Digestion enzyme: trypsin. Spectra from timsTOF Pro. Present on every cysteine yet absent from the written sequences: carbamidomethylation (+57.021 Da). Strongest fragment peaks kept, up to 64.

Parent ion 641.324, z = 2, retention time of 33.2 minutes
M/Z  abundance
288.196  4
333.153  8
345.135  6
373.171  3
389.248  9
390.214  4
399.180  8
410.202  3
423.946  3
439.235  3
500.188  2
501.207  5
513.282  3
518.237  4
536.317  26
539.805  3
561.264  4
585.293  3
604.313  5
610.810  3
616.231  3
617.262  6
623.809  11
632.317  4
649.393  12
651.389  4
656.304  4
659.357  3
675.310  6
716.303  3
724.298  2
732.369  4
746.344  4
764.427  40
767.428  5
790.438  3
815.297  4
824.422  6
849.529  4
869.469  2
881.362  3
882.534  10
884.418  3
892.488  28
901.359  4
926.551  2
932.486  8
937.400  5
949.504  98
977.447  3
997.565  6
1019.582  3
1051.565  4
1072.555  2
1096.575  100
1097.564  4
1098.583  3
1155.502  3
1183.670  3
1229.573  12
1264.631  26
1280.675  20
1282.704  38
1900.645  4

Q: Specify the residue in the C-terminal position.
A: Arginine [R].

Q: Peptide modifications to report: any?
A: Modifications to report: none.

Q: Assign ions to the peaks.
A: b3 at 333.153, y3 at 389.248, b5-NH3 at 501.207, b5 at 518.237, y4 at 536.317, y10-NH3^2 at 604.313, b6-NH3 at 616.231, precursor-H2O^2 at 632.317, y5 at 649.393, b7 at 746.344, y6 at 764.427, y7 at 892.488, y8-NH3 at 932.486, y8 at 949.504, b9-NH3 at 977.447, y9 at 1096.575

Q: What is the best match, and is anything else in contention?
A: GQFGQDLFTIR
Chance of being right: 95%
Next best: none

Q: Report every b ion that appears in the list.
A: b3, b5 and b7.